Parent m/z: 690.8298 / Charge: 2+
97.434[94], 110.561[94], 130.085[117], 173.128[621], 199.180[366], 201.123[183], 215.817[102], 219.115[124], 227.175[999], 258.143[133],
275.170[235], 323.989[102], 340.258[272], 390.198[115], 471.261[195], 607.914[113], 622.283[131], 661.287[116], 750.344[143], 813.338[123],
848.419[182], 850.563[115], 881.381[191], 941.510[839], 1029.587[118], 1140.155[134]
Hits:
1) ILSEGMDNC(+57.02)LTK	0.90
Mods: carbamidomethylation on C9 | Formula: C56H97N15O21S2 | Explained intensity: 30% | Source protein: E3 ubiquitin-protein ligase MYCBP2 (MYCBP2, A0A671UVU0) | Position in protein: 1498-1509 | Organism: Sparus aurata | Measured neutral mass: 1379.645 Da
Peak identities: [(750.344, "y6"), (881.381, "y7"), (227.175, "b2"), (130.085, "y1-NH3"), (199.180, "a2")]

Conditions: The sample was prepared from Sparus aurata. The sample: material: liver; trial: hypoxia; time: 48 h. The digestion used trypsin. Data were collected on Q Exactive.